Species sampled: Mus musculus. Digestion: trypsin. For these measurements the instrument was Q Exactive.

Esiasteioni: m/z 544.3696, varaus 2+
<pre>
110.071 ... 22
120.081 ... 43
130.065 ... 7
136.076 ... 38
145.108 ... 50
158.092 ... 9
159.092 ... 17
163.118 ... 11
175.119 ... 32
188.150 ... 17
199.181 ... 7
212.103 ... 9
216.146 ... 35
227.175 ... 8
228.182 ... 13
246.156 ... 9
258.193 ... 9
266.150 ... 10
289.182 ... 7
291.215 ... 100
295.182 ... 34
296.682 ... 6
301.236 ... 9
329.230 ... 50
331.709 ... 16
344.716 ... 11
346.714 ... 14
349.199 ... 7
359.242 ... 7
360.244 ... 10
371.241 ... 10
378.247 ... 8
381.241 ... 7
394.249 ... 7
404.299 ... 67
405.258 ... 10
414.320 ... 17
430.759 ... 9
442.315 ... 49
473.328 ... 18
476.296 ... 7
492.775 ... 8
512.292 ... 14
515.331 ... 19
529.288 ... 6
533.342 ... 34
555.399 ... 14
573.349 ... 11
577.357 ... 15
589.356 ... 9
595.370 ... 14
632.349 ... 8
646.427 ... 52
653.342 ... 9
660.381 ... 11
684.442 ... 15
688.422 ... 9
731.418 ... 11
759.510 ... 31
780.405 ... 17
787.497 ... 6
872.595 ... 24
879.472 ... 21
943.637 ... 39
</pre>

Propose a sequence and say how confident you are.
* [iTRAQ4plex]-ALLLELK[iTRAQ4plex] (confident, 99%)

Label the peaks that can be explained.
145.108 intact tag, 188.150 a1, 199.181 int LL-CO, 216.146 b1, 227.175 int LL, 291.215 y1, 301.236 a2, 329.230 b2, 404.299 y2, 414.320 a3, 442.315 b3, 515.331 y3-H2O, 533.342 y3, 555.399 b4, 646.427 y4, 684.442 b5, 759.510 y5, 872.595 y6

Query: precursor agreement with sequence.
Compared with the calculated m/z (544.3701), the error amounts to -0.9 ppm.

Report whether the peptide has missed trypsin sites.
It has none.

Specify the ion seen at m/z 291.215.
The peak at m/z 291.215 belongs to y1, i.e. the last residue (K), charge 1+.